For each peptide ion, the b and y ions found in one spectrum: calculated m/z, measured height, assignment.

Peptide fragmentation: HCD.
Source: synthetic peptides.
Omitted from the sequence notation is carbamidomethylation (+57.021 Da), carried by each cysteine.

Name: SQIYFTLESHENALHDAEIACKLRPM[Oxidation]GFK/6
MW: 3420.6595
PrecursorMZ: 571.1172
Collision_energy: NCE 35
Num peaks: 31
147.113 225 y1
176.105 144 y3^2
216.098 999 b2
294.181 38 y2
329.182 113 b3
351.203 44 y3
384.872 21 y9^3
432.742 35 y7^2
492.245 25 b4
496.789 28 y8^2
551.281 22 y14^3
576.804 55 y9^2
595.291 83 y5
596.968 114 y15^3
612.323 80 y10^2
639.314 50 b5
668.865 48 y11^2
725.336 27 b12^2
733.386 106 y12^2
739.370 35 y19^3
740.361 31 b6
751.392 55 y6
768.905 79 y13^2
785.056 58 y20^3
814.067 67 y21^3
826.418 124 y14^2
857.081 80 y22^3
864.476 75 y7
894.776 51 y23^3
894.948 47 y15^2
928.458 48 y24^3

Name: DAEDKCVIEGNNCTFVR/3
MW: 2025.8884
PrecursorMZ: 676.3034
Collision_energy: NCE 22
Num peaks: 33
175.119 252 y1
187.071 282 b2
274.187 183 y2
316.114 86 b3
341.671 49 y5^2
360.137 34 b6^2
398.692 108 y6^2
409.671 203 b7^2
421.256 183 y3
455.714 104 y7^2
466.213 271 b8^2
484.224 267 y8^2
522.303 311 y4
530.734 198 b9^2
548.746 261 y9^2
559.236 137 b5
559.245 137 b10^2
605.288 147 y10^2
673.288 155 b12^2
682.334 340 y5
719.266 182 b6
753.303 98 b13^2
796.377 297 y6
798.885 71 y13^2
818.335 999 b7
856.398 172 y14^2
910.420 204 y7
920.919 237 y15^2
931.419 475 b8
967.441 560 y8
1060.462 186 b9
1096.484 464 y9
1117.483 51 b10

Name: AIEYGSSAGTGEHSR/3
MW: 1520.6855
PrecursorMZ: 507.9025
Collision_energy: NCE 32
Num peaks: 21
175.119 168 y1
185.128 686 b2
262.151 128 y2
314.171 201 b3
343.664 40 y6^2
372.175 201 y7^2
399.210 225 y3
407.694 224 y8^2
451.210 338 y9^2
494.726 173 y10^2
523.237 439 y11^2
528.253 62 y4
585.274 377 y5
604.768 421 y12^2
669.289 173 y13^2
686.322 242 y6
743.343 999 y7
814.380 434 y8
901.412 321 y9
988.444 154 y10
1045.466 388 y11